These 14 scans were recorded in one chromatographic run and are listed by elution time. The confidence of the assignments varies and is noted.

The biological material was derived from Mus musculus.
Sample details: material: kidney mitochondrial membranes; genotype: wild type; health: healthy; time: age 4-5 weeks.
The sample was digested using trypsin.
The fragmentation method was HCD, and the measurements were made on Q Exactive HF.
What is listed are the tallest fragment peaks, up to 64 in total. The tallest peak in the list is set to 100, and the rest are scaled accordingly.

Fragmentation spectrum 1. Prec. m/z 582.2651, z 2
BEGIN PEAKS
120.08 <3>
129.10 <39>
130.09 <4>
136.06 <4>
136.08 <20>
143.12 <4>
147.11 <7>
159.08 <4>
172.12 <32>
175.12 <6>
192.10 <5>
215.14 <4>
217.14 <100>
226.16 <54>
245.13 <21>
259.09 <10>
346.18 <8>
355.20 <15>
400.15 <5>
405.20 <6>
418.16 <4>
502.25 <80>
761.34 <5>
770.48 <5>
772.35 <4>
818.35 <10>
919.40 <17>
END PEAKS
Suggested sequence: MLTGSGDPKEE
How sure: confident, 99%
Backbone bonds with an ion: 4 of 10
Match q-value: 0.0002
Fragment annotation: int(TG) = 159.08, int(LT) = 215.14, a_2 = 217.14, int(PK) = 226.16, b_2 = 245.13, y_2-18 = 259.09, b_3 = 346.18, int(PKE) = 355.20, y_3 = 405.20, y_4 = 502.25, y_8 = 818.35, y_9 = 919.40

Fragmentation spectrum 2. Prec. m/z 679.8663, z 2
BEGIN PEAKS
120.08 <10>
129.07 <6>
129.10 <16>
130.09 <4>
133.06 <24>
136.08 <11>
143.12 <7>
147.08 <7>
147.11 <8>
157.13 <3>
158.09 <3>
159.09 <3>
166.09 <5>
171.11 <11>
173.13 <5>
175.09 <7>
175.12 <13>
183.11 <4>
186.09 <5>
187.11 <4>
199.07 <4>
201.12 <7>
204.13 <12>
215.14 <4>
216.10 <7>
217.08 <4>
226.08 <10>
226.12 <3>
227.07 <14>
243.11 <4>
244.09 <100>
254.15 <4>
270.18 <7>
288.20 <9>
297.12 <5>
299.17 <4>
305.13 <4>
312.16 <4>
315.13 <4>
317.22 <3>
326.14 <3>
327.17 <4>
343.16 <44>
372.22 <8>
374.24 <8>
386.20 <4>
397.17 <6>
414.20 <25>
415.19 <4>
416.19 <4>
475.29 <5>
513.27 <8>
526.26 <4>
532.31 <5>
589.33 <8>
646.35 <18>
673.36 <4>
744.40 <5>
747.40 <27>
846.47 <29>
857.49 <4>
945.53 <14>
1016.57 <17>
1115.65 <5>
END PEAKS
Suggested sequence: N(+0.98)QVAVVTGGGTGIGK
How sure: probable, 90%
Other possibilities: NQ(+0.98)VAVVTGGGTGIGK, unlikely, 10%
Localization is not certain.
Backbone bonds with an ion: 13 of 14
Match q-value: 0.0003
Fragment annotation, assuming the first: y_1-18 = 129.10, y_1-17 = 130.09, int(VA-28) = 143.12, y_1 = 147.11, int(VA) = 171.11, int(VT-28) = 173.13, int(VT-18) = 183.11, y_2-17 = 187.11, int(VT) = 201.12, y_2 = 204.13, a_2 = 216.10, b_2-18 = 226.08, b_2-17 = 227.07, b_2 = 244.09, int(VAV) = 270.18, int(QVA) = 299.17, y_3 = 317.22, b_3-17 = 326.14, b_3 = 343.16, y_4 = 374.24, a_4 = 386.20, b_4-17 = 397.17, b_4 = 414.20, y_5 = 475.29, b_5 = 513.27, y_6 = 532.31, y_7 = 589.33, y_8 = 646.35, y_9 = 747.40, y_10 = 846.47, y_11 = 945.53, y_12 = 1016.57, y_13 = 1115.65

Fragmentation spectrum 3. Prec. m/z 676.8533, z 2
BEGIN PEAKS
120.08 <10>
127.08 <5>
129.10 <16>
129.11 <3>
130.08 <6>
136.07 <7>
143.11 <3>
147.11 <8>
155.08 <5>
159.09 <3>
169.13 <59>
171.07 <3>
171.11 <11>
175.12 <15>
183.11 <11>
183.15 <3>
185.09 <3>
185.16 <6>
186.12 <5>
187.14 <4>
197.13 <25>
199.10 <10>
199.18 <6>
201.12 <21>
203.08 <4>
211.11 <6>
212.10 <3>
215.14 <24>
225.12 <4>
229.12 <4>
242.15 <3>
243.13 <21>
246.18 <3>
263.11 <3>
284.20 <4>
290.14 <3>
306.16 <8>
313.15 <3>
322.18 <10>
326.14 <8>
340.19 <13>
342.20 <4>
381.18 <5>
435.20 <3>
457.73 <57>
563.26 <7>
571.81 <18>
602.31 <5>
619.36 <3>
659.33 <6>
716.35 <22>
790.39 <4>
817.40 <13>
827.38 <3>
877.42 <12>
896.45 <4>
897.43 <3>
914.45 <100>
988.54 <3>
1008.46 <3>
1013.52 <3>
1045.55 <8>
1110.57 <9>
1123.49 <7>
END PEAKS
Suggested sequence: ELPVPTGGPMAGAR
How sure: confident, 99%
Backbone bonds with an ion: 8 of 13
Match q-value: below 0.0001
Fragment annotation: y_1 = 175.12, int(MA) = 203.08, int(GGP) = 212.10, a_2 = 215.14, b_2-18 = 225.12, b_2 = 243.13, b_3-18 = 322.18, b_3 = 340.19, y_10^2+ = 457.73, y_6 = 602.31, y_7 = 659.33, y_8 = 716.35, y_9 = 817.40, y_10-18 = 896.45, y_10-17 = 897.43, y_10 = 914.45, y_11 = 1013.52, y_12 = 1110.57

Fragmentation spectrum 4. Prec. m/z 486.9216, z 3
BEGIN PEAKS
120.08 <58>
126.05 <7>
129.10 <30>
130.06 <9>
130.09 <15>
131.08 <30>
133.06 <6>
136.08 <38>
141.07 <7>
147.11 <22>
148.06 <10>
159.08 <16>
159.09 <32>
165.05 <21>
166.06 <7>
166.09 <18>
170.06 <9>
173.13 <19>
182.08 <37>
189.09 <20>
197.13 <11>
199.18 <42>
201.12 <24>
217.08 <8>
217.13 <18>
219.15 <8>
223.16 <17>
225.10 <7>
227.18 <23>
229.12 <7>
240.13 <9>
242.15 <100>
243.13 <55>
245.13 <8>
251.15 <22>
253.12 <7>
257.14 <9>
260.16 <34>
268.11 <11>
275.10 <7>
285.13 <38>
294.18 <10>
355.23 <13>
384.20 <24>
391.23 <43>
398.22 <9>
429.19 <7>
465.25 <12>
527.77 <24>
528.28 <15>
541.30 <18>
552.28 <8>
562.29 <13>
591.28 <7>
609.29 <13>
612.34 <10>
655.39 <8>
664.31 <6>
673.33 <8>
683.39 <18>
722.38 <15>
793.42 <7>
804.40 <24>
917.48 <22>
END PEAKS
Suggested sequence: GTVFHINQGNPFK
How sure: confident, 99%
Backbone bonds with an ion: 8 of 12
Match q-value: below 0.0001
Fragment annotation: imm. F = 120.08, y_1-18 = 129.10, y_1-17 = 130.09, a_2 = 131.08, b_2-18 = 141.07, y_1 = 147.11, b_2 = 159.08, b_3-18 = 240.13, y_2 = 294.18, int(VFH) = 384.20, y_3 = 391.23, int(FHI) = 398.22, y_9^2+ = 527.77, y_5 = 562.29, y_6-17 = 673.33, y_7 = 804.40, y_8 = 917.48

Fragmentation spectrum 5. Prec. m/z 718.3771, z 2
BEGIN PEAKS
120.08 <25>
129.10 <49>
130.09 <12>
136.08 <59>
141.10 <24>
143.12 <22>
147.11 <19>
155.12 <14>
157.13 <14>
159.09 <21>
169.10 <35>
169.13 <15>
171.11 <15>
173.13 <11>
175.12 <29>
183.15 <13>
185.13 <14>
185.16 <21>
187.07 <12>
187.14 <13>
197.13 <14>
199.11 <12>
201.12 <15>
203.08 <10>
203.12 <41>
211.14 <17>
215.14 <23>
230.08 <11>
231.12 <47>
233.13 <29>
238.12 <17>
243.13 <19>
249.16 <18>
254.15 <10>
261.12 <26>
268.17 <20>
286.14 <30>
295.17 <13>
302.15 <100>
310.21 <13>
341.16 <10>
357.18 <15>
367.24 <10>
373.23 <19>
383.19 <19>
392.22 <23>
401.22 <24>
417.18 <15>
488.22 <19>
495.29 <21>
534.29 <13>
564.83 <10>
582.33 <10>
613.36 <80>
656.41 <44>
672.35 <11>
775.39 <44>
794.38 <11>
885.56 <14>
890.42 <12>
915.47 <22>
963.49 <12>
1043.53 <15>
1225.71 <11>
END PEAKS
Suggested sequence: RWELSKDQPYL as its M+1 isotope
How sure: possible, 40%
Fragment annotation: imm. Y = 136.08, imm. W = 159.09, y_2 = 295.17, y_3 = 392.22, b_5 = 672.35, b_7 = 915.47, b_8 = 1043.53

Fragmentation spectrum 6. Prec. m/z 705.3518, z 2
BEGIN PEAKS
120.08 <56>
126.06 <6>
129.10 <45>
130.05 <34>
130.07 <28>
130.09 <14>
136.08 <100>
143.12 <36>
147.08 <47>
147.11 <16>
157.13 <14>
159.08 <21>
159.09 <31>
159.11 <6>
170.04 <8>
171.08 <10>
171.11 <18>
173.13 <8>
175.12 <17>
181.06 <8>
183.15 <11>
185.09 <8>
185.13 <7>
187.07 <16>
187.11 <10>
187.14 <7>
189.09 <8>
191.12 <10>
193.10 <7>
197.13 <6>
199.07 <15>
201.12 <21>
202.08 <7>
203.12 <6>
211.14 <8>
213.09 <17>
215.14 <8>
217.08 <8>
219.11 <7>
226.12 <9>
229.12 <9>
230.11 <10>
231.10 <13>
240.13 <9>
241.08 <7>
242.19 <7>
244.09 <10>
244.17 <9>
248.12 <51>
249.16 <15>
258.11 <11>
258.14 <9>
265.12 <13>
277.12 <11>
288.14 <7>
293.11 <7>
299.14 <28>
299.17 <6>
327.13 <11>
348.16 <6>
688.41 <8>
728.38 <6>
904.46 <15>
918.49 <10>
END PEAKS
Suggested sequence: LKEEEVTFWTQ
How sure: likely, 65%
Fragment annotation: imm. F = 120.08, y_1-17 = 130.05, y_1 = 147.08, imm. W = 159.09, y_2-18 = 230.11, y_2-17 = 231.10, b_2 = 242.19, y_2 = 248.12, b_6 = 728.38

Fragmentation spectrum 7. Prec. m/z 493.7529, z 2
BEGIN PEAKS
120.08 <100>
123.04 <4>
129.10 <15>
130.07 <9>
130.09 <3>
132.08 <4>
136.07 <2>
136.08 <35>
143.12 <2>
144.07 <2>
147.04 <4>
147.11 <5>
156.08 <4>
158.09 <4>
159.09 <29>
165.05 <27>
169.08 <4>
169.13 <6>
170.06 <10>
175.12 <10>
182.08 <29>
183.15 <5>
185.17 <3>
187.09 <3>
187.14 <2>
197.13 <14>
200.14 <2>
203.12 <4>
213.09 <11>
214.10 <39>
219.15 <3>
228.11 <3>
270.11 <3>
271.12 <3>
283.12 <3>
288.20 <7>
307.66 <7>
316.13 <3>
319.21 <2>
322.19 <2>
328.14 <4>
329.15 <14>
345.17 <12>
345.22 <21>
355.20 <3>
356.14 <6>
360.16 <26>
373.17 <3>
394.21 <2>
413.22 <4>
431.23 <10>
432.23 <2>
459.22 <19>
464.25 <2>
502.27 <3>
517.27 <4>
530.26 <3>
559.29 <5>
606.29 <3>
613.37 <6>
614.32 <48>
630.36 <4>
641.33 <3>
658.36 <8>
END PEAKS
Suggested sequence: KAPDFVFY
How sure: possible, 45%
Fragment annotation: imm. F = 120.08, imm. Y = 136.08, y_1 = 182.08, b_2 = 200.14, y_2 = 329.15, int(PDF) = 360.16, b_4-18 = 394.21, int(PDFV) = 459.22, b_5 = 559.29, int(PDFVF) = 606.29, a_6 = 630.36, b_6-17 = 641.33, b_6 = 658.36

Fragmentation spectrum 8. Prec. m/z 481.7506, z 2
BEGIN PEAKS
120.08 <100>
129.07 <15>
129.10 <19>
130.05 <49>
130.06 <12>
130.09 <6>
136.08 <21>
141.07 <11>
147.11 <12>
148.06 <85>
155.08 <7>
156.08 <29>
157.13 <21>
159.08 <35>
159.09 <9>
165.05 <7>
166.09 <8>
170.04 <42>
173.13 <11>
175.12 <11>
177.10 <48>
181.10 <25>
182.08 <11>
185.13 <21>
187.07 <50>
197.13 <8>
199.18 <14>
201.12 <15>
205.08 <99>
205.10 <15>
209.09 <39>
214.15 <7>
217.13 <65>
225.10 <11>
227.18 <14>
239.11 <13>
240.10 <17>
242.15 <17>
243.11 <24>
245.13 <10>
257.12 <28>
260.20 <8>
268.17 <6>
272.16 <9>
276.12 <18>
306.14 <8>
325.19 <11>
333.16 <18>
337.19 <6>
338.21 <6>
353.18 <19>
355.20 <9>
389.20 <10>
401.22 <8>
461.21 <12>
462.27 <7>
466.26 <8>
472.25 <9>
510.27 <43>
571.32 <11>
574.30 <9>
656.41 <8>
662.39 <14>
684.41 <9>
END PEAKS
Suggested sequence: GFQQILAGE
How sure: confident, 99%
Backbone bonds with an ion: 7 of 8
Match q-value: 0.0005
Fragment annotation: imm. F = 120.08, y_1-18 = 130.05, y_1 = 148.06, a_2 = 177.10, y_2-18 = 187.07, y_2 = 205.08, b_2 = 205.10, int(LAG) = 242.15, y_3 = 276.12, b_3 = 333.16, y_4 = 389.20, b_4 = 461.21, b_5 = 574.30

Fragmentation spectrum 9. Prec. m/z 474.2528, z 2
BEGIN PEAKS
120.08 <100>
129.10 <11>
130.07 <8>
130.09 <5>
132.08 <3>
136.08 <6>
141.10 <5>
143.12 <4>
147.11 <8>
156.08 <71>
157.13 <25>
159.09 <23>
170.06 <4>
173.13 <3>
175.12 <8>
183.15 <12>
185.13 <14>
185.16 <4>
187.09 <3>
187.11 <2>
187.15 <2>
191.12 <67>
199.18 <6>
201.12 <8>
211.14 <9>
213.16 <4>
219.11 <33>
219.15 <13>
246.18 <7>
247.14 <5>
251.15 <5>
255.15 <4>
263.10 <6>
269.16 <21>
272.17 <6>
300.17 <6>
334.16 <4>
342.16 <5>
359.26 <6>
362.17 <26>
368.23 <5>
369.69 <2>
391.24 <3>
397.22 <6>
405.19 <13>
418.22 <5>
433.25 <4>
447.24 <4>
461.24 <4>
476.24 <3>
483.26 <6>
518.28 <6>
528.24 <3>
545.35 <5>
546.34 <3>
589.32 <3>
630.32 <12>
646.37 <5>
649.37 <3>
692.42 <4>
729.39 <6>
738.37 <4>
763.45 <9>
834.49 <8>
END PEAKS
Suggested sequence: AFVFDVLH
How sure: confident, 99%
Backbone bonds with an ion: 6 of 7
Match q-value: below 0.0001
Fragment annotation: imm. F = 120.08, y_1 = 156.08, int(VL-28) = 185.16, a_2 = 191.12, int(VL) = 213.16, b_2 = 219.11, int(FV-28) = 219.15, int(FV) = 247.14, y_2-18 = 251.15, int(FD) = 263.10, y_2 = 269.16, b_3-18 = 300.17, int(VFD) = 362.17, y_3 = 368.23, b_4-18 = 447.24, int(VFDV) = 461.24, y_4 = 483.26, y_5 = 630.32, y_6 = 729.39

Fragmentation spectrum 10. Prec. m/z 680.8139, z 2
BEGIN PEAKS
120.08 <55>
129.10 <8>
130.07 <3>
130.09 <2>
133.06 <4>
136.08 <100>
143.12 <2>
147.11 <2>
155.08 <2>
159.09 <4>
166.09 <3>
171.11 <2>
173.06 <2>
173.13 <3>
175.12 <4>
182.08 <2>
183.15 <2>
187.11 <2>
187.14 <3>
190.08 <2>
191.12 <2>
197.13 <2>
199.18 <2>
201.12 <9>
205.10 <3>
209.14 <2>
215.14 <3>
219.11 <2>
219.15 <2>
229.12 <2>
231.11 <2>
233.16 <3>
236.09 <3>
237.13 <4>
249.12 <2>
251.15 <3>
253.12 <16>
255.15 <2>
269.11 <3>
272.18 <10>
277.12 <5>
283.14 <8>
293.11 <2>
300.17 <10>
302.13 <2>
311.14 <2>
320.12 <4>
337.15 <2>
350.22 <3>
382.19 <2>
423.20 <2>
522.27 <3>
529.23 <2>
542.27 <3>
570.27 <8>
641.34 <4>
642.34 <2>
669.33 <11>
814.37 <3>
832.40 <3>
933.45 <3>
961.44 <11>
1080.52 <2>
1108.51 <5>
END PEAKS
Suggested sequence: FGDIHVYEFYA
How sure: confident, 99%
Backbone bonds with an ion: 7 of 10
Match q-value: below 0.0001
Fragment annotation: imm. F = 120.08, imm. Y = 136.08, int(GD) = 173.06, int(DI-28) = 201.12, b_2 = 205.10, int(HV-28) = 209.14, int(DI) = 229.12, int(HV) = 237.13, int(EF-28) = 249.12, int(IH) = 251.15, y_2 = 253.12, int(EF) = 277.12, int(FY-28) = 283.14, int(YE) = 293.11, int(FY) = 311.14, b_3 = 320.12, int(IHV) = 350.22, int(GDIH) = 423.20, y_4 = 529.23, a_5 = 542.27, b_5 = 570.27, a_6 = 641.34, b_6 = 669.33, b_7 = 832.40, a_8 = 933.45, b_8 = 961.44, a_9 = 1080.52, b_9 = 1108.51

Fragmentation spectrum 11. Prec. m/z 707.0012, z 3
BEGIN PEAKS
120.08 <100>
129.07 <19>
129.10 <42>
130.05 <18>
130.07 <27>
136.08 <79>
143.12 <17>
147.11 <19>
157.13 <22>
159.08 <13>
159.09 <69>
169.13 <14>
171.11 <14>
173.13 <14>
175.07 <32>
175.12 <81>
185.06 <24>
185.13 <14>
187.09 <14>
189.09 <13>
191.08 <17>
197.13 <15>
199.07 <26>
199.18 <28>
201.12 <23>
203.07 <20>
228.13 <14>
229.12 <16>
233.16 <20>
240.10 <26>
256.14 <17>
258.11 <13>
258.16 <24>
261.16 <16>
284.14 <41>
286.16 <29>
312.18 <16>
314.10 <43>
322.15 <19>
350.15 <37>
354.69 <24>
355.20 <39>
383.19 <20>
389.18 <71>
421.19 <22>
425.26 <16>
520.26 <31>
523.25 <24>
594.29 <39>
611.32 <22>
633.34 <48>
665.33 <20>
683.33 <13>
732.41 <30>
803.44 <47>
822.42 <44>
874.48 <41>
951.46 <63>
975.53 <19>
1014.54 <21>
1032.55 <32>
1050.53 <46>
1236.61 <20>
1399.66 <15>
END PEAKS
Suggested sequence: DSEQFIYWVENPGEIHR
How sure: confident, 99%
Backbone bonds with an ion: 11 of 16
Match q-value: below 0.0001
Fragment annotation: imm. F = 120.08, imm. Y = 136.08, imm. W = 159.09, a_2 = 175.07, y_1 = 175.12, b_2-18 = 185.06, int(VE-28) = 201.12, b_2 = 203.07, int(VE) = 229.12, int(FI-28) = 233.16, int(EQ-18) = 240.10, int(EQ) = 258.11, int(WV-28) = 258.16, int(FI) = 261.16, int(WV) = 286.16, y_2 = 312.18, b_3-18 = 314.10, int(YW-28) = 322.15, int(YW) = 350.15, y_6^2+ = 354.69, y_3 = 425.26, y_5 = 611.32, y_7 = 822.42, y_8 = 951.46, y_9 = 1050.53, y_10 = 1236.61, y_11 = 1399.66

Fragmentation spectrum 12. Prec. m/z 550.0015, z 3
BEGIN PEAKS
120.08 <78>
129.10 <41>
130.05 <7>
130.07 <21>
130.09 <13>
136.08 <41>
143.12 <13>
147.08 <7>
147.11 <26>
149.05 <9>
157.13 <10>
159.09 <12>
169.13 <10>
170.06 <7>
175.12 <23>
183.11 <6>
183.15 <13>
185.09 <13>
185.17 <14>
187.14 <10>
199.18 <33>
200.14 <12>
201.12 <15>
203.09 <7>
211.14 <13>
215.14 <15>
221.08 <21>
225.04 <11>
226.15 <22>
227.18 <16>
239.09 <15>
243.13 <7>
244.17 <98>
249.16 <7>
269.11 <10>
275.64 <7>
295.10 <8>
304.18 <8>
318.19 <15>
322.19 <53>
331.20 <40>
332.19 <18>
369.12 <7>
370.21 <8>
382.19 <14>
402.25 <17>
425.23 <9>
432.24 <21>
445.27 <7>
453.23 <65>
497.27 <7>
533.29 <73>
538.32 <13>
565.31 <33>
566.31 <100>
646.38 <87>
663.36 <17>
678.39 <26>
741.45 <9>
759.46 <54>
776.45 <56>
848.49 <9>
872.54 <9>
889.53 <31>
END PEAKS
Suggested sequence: ALHMIPLILLTTSPK
How sure: confident, 99%
Backbone bonds with an ion: 12 of 14
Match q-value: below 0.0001
Fragment annotation: y_1-18 = 129.10, y_1-17 = 130.09, y_1 = 147.11, a_2 = 157.13, int(IP-28) = 183.15, int(SP) = 185.09, int(LT-28) = 187.14, int(LI-28) = 199.18, int(IP) = 211.14, int(LT) = 215.14, y_2-18 = 226.15, int(LI) = 227.18, y_2 = 244.17, int(HM) = 269.11, b_3-18 = 304.18, b_3 = 322.19, y_3 = 331.20, b_6^2+ = 332.19, int(LHM) = 382.19, a_4 = 425.23, y_4 = 432.24, b_8^2+ = 445.27, b_4 = 453.23, y_5 = 533.29, a_5 = 538.32, b_5 = 566.31, y_6 = 646.38, b_6 = 663.36, y_7-18 = 741.45, y_7 = 759.46, b_7 = 776.45, y_8 = 872.54, b_8 = 889.53

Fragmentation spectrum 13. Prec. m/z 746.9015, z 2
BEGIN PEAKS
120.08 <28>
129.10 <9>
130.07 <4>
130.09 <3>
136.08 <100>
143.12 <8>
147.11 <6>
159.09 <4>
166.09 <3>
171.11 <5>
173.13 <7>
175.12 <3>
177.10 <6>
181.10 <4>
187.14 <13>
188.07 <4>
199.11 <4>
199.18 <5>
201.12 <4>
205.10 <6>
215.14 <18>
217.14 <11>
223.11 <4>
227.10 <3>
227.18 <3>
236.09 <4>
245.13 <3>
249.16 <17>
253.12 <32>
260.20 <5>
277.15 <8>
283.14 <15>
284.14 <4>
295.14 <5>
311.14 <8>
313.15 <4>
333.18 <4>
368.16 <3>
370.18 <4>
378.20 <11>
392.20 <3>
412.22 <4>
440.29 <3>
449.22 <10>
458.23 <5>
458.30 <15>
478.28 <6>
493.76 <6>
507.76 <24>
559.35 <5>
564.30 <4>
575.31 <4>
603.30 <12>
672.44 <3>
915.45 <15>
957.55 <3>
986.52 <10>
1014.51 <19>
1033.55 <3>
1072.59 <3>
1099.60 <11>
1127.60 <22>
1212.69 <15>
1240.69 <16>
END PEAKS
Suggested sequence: RYPWPTNVLLYA
How sure: likely, 65%
Fragment annotation: imm. Y = 136.08, imm. W = 159.09, int(PT-28) = 171.11, int(PT-18) = 181.10, int(PT) = 199.11, int(LL-28) = 199.18, int(LL) = 227.18, int(LY-28) = 249.16, y_2 = 253.12, int(LY) = 277.15, int(PW) = 284.14, int(PTN-18) = 295.14, int(PTN) = 313.15, b_6-18^2+ = 392.20, int(PTNV) = 412.22, int(NVLL) = 440.29, b_7-18^2+ = 449.22, b_7^2+ = 458.23, b_8^2+ = 507.76, b_9^2+ = 564.30, a_4 = 575.31, b_4 = 603.30, b_7 = 915.45, a_8 = 986.52, b_8 = 1014.51, a_9 = 1099.60, b_9 = 1127.60, a_10 = 1212.69, b_10 = 1240.69

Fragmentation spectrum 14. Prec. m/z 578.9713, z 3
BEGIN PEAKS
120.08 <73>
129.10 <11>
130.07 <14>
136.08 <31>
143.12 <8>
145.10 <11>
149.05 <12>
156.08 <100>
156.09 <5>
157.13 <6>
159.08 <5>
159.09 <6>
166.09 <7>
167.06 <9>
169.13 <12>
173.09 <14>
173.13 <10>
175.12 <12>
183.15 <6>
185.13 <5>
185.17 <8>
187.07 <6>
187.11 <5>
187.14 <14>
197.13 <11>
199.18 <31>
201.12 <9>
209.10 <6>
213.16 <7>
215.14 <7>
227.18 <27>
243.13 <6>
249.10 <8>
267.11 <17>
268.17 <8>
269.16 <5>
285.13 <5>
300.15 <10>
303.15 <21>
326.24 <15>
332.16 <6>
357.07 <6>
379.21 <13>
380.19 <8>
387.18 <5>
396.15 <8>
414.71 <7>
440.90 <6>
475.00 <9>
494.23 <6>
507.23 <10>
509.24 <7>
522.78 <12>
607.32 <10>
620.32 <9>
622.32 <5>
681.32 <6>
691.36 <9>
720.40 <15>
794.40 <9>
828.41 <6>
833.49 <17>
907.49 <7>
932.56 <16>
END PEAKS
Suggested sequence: ATIEHEILHALGFFH
How sure: confident, 99%
Backbone bonds with an ion: 9 of 14
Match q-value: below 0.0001
Fragment annotation: imm. F = 120.08, a_2 = 145.10, y_1 = 156.08, b_2 = 173.09, b_3-18 = 268.17, y_2-18 = 285.13, y_2 = 303.15, b_6-18^2+ = 332.16, int(HALG) = 379.21, int(IEH) = 380.19, int(EHE) = 396.15, y_7^2+ = 414.71, y_4 = 507.23, int(IEHE) = 509.24, b_9^2+ = 522.78, y_5 = 620.32, b_6 = 681.32, y_6 = 691.36, b_7 = 794.40, y_7 = 828.41, b_8 = 907.49